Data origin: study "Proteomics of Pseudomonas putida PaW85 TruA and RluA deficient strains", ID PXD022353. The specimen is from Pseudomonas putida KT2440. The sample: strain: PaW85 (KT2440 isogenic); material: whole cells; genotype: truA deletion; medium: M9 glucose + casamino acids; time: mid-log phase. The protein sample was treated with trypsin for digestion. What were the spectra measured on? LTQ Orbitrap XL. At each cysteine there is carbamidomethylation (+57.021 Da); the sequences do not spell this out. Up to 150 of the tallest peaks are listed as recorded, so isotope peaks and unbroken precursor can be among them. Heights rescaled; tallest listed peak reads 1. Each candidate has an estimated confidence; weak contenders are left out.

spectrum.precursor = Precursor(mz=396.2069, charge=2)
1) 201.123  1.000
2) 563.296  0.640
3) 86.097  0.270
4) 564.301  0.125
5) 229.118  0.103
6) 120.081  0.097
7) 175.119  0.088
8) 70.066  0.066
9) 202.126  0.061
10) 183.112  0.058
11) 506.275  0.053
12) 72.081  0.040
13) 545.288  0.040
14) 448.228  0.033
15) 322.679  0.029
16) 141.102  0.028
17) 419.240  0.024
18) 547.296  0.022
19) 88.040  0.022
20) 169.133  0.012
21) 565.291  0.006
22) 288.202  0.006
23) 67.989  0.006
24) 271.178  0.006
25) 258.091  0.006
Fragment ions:
imm(L/I): 86.10
a1: 88.04
y1: 175.12
a2: 201.12
a2 13C: 202.13
b2: 229.12
y2-NH3: 271.18
y2: 288.20
y3: 419.24
y4: 506.28
y5-H2O: 545.29
y5: 563.30
y5 13C: 564.30
Peptide: DLGSMLR
ID confidence: 0.99
Alternative assignments: none found
PTMs: none
Formula: C32H58N10O11S
Share of listed intensity explained: 86%
Cleavages seen: 5 of 6
Protein: ATP phosphoribosyltransferase regulatory subunit (hisZ, Q88DD7)
Organism: Pseudomonas putida